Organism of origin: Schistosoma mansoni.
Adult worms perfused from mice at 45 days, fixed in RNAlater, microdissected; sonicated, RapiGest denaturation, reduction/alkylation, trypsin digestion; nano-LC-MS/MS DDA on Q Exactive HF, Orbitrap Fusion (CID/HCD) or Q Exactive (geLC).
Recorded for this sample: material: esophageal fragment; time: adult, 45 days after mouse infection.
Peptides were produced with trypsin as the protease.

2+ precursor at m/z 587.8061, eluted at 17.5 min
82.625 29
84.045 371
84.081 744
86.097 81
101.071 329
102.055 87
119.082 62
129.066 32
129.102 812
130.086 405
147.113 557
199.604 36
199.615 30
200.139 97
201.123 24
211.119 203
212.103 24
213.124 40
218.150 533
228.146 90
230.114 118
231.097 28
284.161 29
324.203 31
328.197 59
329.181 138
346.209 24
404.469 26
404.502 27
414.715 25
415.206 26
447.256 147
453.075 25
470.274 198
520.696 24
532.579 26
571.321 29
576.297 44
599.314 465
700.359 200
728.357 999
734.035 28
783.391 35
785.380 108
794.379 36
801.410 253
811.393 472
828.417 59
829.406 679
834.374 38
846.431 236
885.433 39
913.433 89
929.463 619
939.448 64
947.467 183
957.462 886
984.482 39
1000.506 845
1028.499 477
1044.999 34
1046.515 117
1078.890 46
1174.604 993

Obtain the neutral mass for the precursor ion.
In daltons, 1173.598, from (m/z − 1.00728) × 2.

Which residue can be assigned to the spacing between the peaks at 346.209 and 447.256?
A residue mass of 101.048, that of threonine (T), matches the observed gap of 101.047.

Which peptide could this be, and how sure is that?
ARLEEETQAK (confident, 99%)

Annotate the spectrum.
147.113 [y1] | 218.150 [y2] | 346.209 [y3] | 447.256 [y4] | 576.297 [y5] | 947.467 [y8] | 228.146 [b2] | 470.274 [b4] | 599.314 [b5] | 728.357 [b6] | 829.406 [b7] | 415.206 [b7++] | 957.462 [b8] | 1028.499 [b9] | 129.102 [y1-H2O] | 130.086 [y1-NH3] | 200.139 [y2-H2O] | 201.123 [y2-NH3] | 328.197 [y3-H2O] | 329.181 [y3-NH3] | 929.463 [y8-H2O] | 211.119 [b2-NH3] | 324.203 [b3-NH3] | 811.393 [b7-H2O] | 939.448 [b8-H2O] | 571.321 [a5] | 700.359 [a6] | 801.410 [a7] | 1000.506 [a9] | 1174.604 [p] | 212.103 [int. TQ-H2O] | 230.114 [int. TQ] | 231.097 [int. ET] | 84.045 [imm(E-H2O)] | 84.081 [imm(K-NH3)] | 86.097 [imm(L/I)] | 101.071 [imm(Q)] | 102.055 [imm(E)]

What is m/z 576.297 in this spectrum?
The ion y5 accounts for m/z 576.297: the last 5 residues (ETQAK), charge 1+.

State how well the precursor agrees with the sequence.
That is an error of -1.1 ppm, since the calculated m/z is 587.8068.

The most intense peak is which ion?
Peak m/z 728.357 -> b6: the first 6 residues (ARLEEE), charge 1+.

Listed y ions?
y1, y2, y3, y4, y5 and y8.